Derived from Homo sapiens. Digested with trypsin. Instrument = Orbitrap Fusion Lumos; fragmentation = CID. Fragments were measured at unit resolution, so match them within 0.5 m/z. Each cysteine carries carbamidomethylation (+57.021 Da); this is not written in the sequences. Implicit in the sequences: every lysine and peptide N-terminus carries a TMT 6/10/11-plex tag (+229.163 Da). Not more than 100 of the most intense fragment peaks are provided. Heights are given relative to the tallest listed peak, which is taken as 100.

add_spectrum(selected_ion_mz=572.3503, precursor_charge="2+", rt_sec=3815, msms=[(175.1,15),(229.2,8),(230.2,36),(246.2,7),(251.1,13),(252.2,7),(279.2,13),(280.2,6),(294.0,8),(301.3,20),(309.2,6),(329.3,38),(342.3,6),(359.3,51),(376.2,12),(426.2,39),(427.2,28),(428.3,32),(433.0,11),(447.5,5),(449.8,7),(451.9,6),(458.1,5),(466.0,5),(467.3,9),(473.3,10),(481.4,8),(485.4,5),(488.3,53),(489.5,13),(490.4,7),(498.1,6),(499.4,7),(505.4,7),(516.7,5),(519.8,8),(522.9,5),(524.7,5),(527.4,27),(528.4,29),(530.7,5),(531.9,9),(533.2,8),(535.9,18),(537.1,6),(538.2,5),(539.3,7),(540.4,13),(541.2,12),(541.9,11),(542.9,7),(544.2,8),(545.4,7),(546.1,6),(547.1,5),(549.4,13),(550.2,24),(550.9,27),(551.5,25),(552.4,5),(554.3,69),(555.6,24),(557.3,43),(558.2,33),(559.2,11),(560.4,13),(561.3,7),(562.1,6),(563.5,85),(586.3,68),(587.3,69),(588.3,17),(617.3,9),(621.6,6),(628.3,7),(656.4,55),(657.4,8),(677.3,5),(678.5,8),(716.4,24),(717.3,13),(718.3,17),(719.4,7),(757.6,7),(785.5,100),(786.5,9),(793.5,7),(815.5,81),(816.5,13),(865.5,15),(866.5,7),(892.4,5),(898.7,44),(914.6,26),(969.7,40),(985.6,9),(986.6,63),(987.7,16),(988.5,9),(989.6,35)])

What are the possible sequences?
VVVEELAR
Match probability: 99%
Lower-ranked matches: -

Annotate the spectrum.
mz,ion
175.1,y1
246.2,y2
301.3,a1
309.2,y5 2+
329.3,b1
342.3,y3-NH3
359.3,y3
428.3,b2
488.3,y4
499.4,a3
527.4,b3
563.5,precursor-H2O 2+
617.3,y5
656.4,b4
657.4,b4 M+1
716.4,y6
717.3,y6 M+1
785.5,b5
786.5,b5 M+1
815.5,y7
816.5,y7 M+1
898.7,b6
969.7,b7

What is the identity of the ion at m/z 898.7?
It is b6 at m/z 898.7: the first 6 residues (VVVEEL), charge 1+.

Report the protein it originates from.
Glutamate-rich protein 3 (ERICH3, Q5RHP9), residues 1403 to 1410.